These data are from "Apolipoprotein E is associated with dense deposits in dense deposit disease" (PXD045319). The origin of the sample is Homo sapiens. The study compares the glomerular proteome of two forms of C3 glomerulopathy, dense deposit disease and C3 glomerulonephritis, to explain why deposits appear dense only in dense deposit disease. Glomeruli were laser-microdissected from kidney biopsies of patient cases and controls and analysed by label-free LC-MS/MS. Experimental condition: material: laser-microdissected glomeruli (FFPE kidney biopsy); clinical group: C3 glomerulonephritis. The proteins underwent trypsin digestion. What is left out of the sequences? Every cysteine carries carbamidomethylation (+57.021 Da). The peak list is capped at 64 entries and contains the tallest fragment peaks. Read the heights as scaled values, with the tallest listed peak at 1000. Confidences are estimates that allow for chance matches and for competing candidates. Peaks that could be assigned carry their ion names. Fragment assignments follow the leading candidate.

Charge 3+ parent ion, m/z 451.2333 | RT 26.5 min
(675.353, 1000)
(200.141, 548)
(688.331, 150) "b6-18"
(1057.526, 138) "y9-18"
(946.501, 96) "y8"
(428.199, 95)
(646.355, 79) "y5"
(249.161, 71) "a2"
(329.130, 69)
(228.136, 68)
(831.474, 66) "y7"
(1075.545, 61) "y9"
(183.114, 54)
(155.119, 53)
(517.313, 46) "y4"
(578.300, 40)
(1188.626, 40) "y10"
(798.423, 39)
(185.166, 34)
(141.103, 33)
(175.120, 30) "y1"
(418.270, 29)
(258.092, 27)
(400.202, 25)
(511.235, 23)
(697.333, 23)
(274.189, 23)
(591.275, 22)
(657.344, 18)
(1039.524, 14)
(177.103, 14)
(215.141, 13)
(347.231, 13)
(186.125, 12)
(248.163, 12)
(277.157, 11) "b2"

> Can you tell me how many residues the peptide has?
Residues: 11.

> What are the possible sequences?
YLEN(+0.98)GKETLQR (confidence 0.99)

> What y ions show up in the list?
y1, y4, y5, y7, y8, y9 and y10.